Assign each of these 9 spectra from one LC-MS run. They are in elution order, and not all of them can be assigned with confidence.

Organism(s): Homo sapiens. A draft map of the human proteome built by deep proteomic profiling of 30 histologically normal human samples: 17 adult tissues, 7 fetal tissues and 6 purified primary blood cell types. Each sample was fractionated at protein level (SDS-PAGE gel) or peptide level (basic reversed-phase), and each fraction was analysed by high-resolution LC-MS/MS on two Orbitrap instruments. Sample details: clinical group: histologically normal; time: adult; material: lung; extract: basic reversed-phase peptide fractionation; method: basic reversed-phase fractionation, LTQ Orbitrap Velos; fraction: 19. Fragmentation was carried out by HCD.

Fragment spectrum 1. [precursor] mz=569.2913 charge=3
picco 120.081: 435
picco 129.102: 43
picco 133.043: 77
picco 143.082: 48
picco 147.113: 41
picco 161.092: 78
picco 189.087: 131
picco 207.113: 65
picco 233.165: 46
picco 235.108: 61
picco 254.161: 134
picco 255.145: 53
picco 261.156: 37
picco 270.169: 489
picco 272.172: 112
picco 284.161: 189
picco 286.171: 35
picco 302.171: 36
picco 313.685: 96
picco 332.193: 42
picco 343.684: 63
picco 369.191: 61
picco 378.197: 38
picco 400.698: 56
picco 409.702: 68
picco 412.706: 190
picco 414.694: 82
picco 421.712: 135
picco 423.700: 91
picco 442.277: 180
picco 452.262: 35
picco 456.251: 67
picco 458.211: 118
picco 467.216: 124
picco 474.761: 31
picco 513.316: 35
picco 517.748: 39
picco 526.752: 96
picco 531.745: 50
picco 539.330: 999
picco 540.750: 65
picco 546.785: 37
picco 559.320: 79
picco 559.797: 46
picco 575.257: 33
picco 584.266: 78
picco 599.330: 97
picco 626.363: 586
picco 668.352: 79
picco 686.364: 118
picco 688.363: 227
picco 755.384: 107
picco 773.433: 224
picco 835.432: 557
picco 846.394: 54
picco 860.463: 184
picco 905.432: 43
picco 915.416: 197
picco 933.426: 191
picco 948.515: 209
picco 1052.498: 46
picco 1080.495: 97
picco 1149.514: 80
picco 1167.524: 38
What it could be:
1) PRPTFSC(+57.02)SFSPGLPR (secure)
Mods: carbamidomethylation on C7
Source protein: Advanced glycosylation end product-specific receptor (AGER, Q15109)
Protein's organism: Homo sapiens
Residues the ladder does not order: P1-R2, P3-T4, G12-L13, P14-R15
Interpreted peaks: y5 539.330, y6 626.363, y5^2 270.169, F immonium 120.081, y7 773.433, b8-H2O 915.416, b8 933.426, y8 860.463, y4 442.277, b2 254.161, b8^2 467.216, b6 686.364, b8-H2O^2 458.211, y2 272.172, b9 1080.495, b5 599.330, y6^2 313.685, b7^2 423.700, b7-H2O^2 414.694, b10-H2O 1149.514, b6-H2O 668.352, b10^2 584.266, C(cam) immonium 133.043, b9^2 540.750, internal-FS-CO 207.113, b6^2 343.684, internal-FS 235.108, b7 846.394, y2-NH3 255.145, b9-H2O^2 531.745, a9 1052.498, a8 905.432, b10 1167.524, b4 452.262, b10-H2O^2 575.257

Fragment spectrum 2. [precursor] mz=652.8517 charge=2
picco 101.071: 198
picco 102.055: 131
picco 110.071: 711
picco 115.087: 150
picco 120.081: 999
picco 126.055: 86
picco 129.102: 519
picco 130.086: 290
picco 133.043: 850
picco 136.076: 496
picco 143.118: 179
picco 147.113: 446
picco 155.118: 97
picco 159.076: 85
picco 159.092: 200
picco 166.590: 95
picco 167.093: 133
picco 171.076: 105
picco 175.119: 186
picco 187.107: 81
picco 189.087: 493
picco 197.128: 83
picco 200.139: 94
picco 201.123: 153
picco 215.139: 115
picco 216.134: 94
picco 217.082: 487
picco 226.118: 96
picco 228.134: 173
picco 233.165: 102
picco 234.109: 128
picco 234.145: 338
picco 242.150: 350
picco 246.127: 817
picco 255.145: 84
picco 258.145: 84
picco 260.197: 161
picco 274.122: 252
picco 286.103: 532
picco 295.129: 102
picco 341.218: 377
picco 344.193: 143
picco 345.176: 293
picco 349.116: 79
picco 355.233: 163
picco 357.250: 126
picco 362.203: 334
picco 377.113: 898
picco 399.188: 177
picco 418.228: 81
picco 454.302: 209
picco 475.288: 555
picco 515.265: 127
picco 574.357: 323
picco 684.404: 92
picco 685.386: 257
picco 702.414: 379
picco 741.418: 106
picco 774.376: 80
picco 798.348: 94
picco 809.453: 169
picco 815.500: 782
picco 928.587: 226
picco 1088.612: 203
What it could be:
1) SEC(+57.02)IIQVLQSK (secure)
Mods: carbamidomethylation on C3
Source protein: Myoglobin (MB, P02144)
Protein's organism: Homo sapiens
Residues the ladder does not order: S1-E2
Interpreted peaks: b3 377.113, C(cam) immonium 133.043, y7 815.500, y4 475.288, y1-H2O 129.102, a2 189.087, b2 217.082, y1 147.113, y6 702.414, internal-IQV 341.218, y2 234.145, y3 362.203, y5 574.357, y3-NH3 345.176, y1-NH3 130.086, y6-NH3 685.386, y8 928.587, internal-IIQV 454.302, y9 1088.612, Q immonium 101.071, internal-IIQ 355.233, y3-H2O 344.193, E immonium 102.055, internal-C(+57.02)IIQ 515.265, y2-H2O 216.134, y6-H2O 684.404, a3 349.116

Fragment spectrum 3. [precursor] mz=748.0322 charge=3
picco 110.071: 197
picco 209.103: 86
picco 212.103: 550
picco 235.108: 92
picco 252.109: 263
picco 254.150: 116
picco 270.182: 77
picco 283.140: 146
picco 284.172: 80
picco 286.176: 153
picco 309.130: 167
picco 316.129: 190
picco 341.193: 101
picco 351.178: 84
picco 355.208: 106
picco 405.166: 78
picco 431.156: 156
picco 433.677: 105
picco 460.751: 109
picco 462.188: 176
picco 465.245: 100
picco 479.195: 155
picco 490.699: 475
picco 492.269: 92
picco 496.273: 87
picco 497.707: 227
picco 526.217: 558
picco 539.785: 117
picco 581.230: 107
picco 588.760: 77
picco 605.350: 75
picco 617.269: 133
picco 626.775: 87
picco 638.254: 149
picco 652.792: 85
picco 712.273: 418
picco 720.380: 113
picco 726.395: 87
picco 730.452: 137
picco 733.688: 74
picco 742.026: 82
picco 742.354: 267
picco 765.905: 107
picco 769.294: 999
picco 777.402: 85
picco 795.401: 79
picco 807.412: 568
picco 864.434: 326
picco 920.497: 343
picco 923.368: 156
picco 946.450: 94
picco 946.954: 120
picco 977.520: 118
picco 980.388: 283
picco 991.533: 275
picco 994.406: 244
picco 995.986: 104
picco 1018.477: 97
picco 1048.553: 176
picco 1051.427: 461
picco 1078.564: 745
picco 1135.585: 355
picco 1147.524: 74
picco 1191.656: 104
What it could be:
1) VAHVDDMPN(+0.98)ALSALSDLHAHK (favoured)
2) VAHVDDMPNALSALSDLHAHK at M+1 (outside chance)
The extra dalton could be deamidation or an isotope peak.
Source protein: Hemoglobin subunit alpha (HBA1, P69905)
Protein's organism: Homo sapiens
Interpreted peaks, assuming the first: y10 1078.564, y7 807.412, y8 920.497, y9 991.533, prec-NH3^3 742.354, H immonium 110.071, y10^2 539.785, y6 720.380, y8^2 460.751, y3 355.208, y11 1191.656, y4 492.269, y9^2 496.273, prec-H2O^3 742.026, y2 284.172, y5 605.350

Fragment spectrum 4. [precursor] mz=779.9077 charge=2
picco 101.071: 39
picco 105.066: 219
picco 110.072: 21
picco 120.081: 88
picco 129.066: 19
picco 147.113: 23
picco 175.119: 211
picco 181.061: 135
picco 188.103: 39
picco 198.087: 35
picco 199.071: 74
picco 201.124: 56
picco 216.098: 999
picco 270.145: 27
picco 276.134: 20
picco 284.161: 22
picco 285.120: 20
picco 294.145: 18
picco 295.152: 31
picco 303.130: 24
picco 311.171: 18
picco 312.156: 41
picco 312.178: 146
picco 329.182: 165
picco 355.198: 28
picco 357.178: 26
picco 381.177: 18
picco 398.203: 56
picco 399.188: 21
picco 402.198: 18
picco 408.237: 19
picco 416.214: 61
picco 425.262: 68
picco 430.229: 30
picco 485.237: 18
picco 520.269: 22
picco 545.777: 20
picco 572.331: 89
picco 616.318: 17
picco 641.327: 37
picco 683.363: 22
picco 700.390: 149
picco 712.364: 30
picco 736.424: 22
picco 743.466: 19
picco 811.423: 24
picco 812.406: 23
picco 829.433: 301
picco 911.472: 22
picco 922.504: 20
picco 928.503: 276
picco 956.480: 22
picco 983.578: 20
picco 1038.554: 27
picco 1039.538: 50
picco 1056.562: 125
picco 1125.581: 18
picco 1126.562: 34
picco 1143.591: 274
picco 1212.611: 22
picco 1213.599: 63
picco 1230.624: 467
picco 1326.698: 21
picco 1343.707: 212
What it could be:
1) SQLSSQVEQFLHR (secure)
Mods: none
Source protein: Apolipoprotein B-100 (APOB, P04114)
Protein's organism: Homo sapiens
Residues the ladder does not order: S1-Q2
Interpreted peaks: b2 216.098, y10 1230.624, y6 829.433, y7 928.503, y9 1143.591, y11 1343.707, y1 175.119, b3 329.182, y5 700.390, y2 312.178, y8 1056.562, y4 572.331, F immonium 120.081, b2-NH3 199.071, y3 425.262, y10-NH3 1213.599, b4 416.214, b4-H2O 398.203, internal-LS 201.124, y8-NH3 1039.538, b3-NH3 312.156, Q immonium 101.071, a2 188.103, b2-H2O 198.087, y9-NH3 1126.562, y2-NH3 295.152, b7-H2O 712.364, y8-H2O 1038.554, internal-QVE 357.178, y6-H2O 811.423, internal-SSQ 303.130, y6-NH3 812.406, y10-H2O 1212.611, y8-NH3^2 520.269, y5-NH3 683.363, y7-NH3 911.472, b4-NH3 399.188, H immonium 110.072, internal-QF 276.134, internal-SSQ-H2O 285.120, y3-NH3 408.237, b3-H2O 311.171, internal-SSQV 402.198, y9-H2O 1125.581, b5-H2O 485.237

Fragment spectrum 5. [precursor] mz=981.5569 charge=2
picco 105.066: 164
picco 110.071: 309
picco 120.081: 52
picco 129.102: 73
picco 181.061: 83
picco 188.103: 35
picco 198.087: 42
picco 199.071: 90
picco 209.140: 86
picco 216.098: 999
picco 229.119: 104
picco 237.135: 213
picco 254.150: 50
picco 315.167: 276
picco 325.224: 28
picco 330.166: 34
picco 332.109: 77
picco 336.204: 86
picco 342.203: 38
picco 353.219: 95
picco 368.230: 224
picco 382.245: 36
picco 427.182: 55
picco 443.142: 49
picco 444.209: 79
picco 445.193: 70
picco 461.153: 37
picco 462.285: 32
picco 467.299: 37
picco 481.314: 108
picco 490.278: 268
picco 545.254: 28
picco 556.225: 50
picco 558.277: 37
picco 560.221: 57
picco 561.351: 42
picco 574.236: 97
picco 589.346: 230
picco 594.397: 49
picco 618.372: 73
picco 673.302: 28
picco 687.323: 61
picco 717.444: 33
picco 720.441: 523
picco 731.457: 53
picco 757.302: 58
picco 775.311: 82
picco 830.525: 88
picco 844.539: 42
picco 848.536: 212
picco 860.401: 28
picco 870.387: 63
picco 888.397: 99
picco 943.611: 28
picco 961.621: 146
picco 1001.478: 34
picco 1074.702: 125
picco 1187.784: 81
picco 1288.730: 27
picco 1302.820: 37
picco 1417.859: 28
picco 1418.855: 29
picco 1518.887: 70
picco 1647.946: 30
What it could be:
1) SQVETDDLILKPGVVHVI (secure)
Mods: none
Source protein: Aquaporin-4 (AQP4, P55087)
Protein's organism: Homo sapiens
Residues the ladder does not order: S1-Q2, P12-V14, H16-I18
Interpreted peaks: b2 216.098, y7 720.441, H immonium 110.071, b3 315.167, internal-PGVVH 490.278, internal-PGVVHV 589.346, y3 368.230, internal-VH 237.135, y8 848.536, y9 961.621, y10 1074.702, y9^2 481.314, internal-VE 229.119, b8 888.397, internal-PGVV 353.219, b2-NH3 199.071, internal-VVH 336.204, internal-VH-CO 209.140, b7 775.311, y11 1187.784, b4 444.209, internal-TDD 332.109, internal-VETD 445.193, y14 1518.887, b8-H2O 870.387, b7-H2O 757.302, b4-NH3 427.182, internal-PGV 254.150, y11^2 594.397, b2-H2O 198.087, internal-DLI 342.203, internal-ETDD 461.153, y12 1302.820, y4 467.299, internal-KPGV 382.245, a2 188.103, internal-VET 330.166, b9 1001.478, y15 1647.946, a8 860.401, b5 545.254

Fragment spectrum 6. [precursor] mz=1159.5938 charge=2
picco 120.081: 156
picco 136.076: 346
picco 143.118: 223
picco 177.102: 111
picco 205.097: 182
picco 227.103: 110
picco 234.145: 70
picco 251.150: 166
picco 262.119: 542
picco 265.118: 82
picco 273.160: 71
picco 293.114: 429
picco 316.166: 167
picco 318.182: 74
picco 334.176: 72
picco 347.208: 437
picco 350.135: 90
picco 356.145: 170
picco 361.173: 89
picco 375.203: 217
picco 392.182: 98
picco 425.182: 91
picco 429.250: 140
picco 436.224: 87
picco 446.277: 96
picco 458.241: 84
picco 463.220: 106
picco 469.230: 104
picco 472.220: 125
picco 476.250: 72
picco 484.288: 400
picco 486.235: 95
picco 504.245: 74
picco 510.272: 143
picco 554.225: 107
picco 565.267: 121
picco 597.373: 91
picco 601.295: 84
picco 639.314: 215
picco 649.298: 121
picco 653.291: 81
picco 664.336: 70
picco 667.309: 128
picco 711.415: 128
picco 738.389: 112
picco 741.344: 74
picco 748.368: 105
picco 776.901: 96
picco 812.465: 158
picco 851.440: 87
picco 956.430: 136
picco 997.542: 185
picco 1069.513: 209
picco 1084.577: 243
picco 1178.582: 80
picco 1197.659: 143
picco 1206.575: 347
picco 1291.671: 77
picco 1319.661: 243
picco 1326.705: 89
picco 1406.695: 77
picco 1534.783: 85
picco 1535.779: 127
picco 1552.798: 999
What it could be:
1) GFGIYEVPEELSGQTNIHLSK (probable)
2) GFGIEYVPEELSGQTNIHLSK (outside chance)
The order of two neighbouring residues is in doubt.
Mods: none
Source protein: Calpain-2 catalytic subunit (CAPN2, P17655)
Protein's organism: Homo sapiens
Residues the ladder does not order: G1-F2, Y5-E6, P8-E9, G13-Q14, H18-L19, S20-K21
Interpreted peaks, assuming the first: y14 1552.798, b3 262.119, a4 347.208, internal-YE 293.114, y4 484.288, Y immonium 136.076, y10 1084.577, b4 375.203, a6 639.314, y9 997.542, b2 205.097, internal-PEE 356.145, internal-IH 251.150, y7 812.465, F immonium 120.081, y11 1197.659, y6 711.415, b6 667.309, y14-NH3 1535.779, b6-H2O 649.298, a2 177.102, internal-PE 227.103, internal-GIYE 463.220, b7-H2O 748.368, internal-PEEL 469.230, internal-YEV 392.182, y14^2 776.901, y5 597.373, y12 1326.705, y14-H2O 1534.783, internal-YE-CO 265.118, internal-FGI 318.182, internal-GIY 334.176, y2 234.145

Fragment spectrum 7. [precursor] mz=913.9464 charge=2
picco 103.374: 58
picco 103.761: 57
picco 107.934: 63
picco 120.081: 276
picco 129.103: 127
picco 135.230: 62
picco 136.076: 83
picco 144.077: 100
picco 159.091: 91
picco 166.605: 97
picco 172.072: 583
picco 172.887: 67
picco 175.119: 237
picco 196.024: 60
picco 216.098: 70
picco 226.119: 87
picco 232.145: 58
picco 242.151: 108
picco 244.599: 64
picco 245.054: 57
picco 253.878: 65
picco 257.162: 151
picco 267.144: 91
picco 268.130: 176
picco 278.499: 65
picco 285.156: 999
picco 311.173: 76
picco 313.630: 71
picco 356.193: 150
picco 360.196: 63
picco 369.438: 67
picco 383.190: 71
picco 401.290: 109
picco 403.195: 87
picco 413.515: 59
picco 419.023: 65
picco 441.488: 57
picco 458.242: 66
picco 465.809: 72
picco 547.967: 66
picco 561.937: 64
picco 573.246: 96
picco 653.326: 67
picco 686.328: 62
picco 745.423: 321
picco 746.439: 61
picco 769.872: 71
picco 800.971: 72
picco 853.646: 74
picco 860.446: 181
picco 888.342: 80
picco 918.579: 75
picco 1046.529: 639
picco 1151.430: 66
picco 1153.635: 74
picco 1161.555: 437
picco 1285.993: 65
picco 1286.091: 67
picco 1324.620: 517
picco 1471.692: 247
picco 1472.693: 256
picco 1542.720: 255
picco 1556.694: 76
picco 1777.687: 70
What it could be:
1) NGLAFYDWDNTELIR (secure)
Mods: none
Source protein: Coatomer subunit beta' (COPB2, P35606)
Protein's organism: Homo sapiens
Residues the ladder does not order: N1-G2, N10-E12
Interpreted peaks: b3 285.156, y8 1046.529, b2 172.072, y10 1324.620, y9 1161.555, y6 745.423, F immonium 120.081, y11 iso1 1472.693, y12 1542.720, y11 1471.692, y1 175.119, y7 860.446, b3-NH3 268.130, a3 257.162, b4 356.193, y3 401.290, internal-GLA 242.151, a2 144.077, b3-H2O 267.144, W immonium 159.091, Y immonium 136.076, internal-NT 216.098

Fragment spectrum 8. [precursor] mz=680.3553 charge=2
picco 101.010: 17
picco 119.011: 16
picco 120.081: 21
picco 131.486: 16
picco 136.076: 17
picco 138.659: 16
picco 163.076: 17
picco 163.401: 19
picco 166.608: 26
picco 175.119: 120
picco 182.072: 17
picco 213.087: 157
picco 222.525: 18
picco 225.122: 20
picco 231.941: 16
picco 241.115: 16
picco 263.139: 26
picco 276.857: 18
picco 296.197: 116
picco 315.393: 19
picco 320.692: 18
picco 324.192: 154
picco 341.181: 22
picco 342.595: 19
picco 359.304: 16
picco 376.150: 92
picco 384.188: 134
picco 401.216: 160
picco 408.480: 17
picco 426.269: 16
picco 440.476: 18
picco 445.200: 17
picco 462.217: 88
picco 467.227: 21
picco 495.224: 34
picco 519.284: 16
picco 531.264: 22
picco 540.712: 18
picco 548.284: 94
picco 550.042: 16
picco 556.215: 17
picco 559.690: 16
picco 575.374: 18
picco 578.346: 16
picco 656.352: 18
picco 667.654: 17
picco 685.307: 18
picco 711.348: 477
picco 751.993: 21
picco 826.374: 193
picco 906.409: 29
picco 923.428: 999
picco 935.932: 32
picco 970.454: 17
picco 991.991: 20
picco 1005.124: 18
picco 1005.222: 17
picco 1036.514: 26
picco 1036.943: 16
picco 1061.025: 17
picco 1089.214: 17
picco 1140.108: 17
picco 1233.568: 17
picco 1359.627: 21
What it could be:
1) (-17.03)-QLVLPDYFPER (secure)
Mods: cyclisation to pyroglutamate on the N-terminus
Source protein: BTB/POZ domain-containing protein KCTD12 (KCTD12, Q96CX2)
Protein's organism: Homo sapiens
Residues the ladder does not order: Q1-L2, P9-E10
Interpreted peaks: y7 923.428, y5 711.348, y6 826.374, y3 401.216, internal-PD 213.087, b3 324.192, y3-NH3 384.188, y1 175.119, a3 296.197, y4 548.284, internal-PDY 376.150, y7^2 462.217, y7-NH3 906.409, y8 1036.514, F immonium 120.081, b2 225.122, Y immonium 136.076

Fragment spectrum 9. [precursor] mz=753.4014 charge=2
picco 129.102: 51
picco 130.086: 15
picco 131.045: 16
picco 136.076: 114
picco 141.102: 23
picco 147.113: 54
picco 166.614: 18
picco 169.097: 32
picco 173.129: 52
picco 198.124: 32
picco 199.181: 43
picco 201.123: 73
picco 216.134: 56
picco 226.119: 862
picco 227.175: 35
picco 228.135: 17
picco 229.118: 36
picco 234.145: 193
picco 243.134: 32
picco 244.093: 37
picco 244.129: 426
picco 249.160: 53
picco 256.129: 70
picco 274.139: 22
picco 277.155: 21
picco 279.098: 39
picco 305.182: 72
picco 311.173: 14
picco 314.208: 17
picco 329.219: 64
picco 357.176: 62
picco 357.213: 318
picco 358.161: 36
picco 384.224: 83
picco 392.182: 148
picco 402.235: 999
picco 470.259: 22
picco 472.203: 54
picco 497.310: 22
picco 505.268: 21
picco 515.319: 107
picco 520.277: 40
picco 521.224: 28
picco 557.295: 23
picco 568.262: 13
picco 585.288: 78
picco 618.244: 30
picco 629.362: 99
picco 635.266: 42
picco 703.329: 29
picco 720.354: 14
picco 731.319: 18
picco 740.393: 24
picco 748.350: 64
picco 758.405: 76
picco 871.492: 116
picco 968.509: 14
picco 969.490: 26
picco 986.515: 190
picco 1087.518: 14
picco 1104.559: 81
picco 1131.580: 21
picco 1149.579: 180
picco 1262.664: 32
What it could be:
1) (+43.01)-SLLYDLENLPASK (secure)
Mods: carbamylation on the N-terminus
Source protein: Actin-related protein 2/3 complex subunit 2 (ARPC2, O15144)
Protein's organism: Homo sapiens
Residues the ladder does not order: none
Interpreted peaks: y4 402.235, b2-H2O 226.119, b2 244.129, b3 357.213, y2 234.145, y9 986.515, y10 1149.579, internal-LYD 392.182, y8 871.492, Y immonium 136.076, y5 515.319, y6 629.362, y4-H2O 384.224, b9 1104.559, y7 758.405, internal-DL-CO 201.123, y3 305.182, internal-PAS 256.129, a3 329.219, internal-LEN 357.176, a2 216.134, y1 147.113, internal-DLEN 472.203, internal-LY-CO 249.160, y1-H2O 129.102, internal-LL-CO 199.181, b4 520.277, internal-YD 279.098, internal-EN 244.093, internal-DL 229.118, internal-DLE 358.161, internal-LL 227.175, internal-PA 169.097, y11 1262.664, internal-LE 243.134, internal-YDLE 521.224, y9-NH3 969.490, y7-H2O 740.393, internal-PA-CO 141.102, internal-LENL 470.259, y5-H2O 497.310, internal-LY 277.155, internal-LLYD 505.268, internal-NL 228.135, b1 131.045, y1-NH3 130.086, y9-H2O 968.509